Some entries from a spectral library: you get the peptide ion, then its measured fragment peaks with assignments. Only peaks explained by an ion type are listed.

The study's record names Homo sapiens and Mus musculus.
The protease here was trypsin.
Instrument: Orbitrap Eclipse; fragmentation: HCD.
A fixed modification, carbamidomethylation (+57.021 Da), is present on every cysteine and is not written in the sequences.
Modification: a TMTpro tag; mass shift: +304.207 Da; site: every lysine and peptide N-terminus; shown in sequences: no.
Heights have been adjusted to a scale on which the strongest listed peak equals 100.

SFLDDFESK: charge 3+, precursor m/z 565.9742
120.081 100 immonium F
229.118 4 int(LD)
231.061 4 int(DD)
249.123 3 int(FE-CO)
269.680 4 y2^2
277.118 5 int(FE)
305.214 16 cleaved tag
364.252 3 a1
392.247 26 b1
451.320 53 y1
511.320 12 a2
521.305 9 b2-H2O
538.352 74 y2
539.315 68 b2
624.404 5 a3
649.384 9 y3-H2O
652.399 18 b3
667.395 18 y3
767.425 22 b4
864.443 4 b5-H2O
882.452 89 b5
Conf.: almost certain, 99%

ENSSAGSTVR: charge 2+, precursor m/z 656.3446
158.092 14 y1-NH3
175.119 100 y1
274.187 25 y2
305.215 11 cleaved tag
375.234 15 y3
406.261 13 a1
434.257 37 b1
519.287 12 y5
548.300 19 b2
590.325 23 y6
635.331 20 b3
647.341 24 precursor-H2O^2
677.357 21 y7
704.353 25 b4-H2O
722.364 25 b4
764.389 31 y8
793.397 18 b5
850.420 25 b6
861.407 35 y9-NH3
878.431 73 y9
919.444 21 b7-H2O
937.453 15 b7
1020.492 15 b8-H2O
1038.504 24 b8
Conf.: almost certain, 99%

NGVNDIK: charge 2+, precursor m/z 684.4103
230.077 6 int(ND)
305.214 46 cleaved tag
386.167 4 int(GVND)
391.263 6 a1
419.257 29 b1
451.320 81 y1
475.282 5 y6^2
476.279 29 b2
547.352 24 a3
564.404 51 y2
575.347 27 b3
662.410 5 y3-NH3
679.430 13 y3
689.390 16 b4
776.446 4 y4-NH3
787.390 9 b5-NH3
793.473 19 y4
804.416 100 b5
889.504 6 a6
917.500 21 b6
949.563 11 y6
Conf.: almost certain, 99%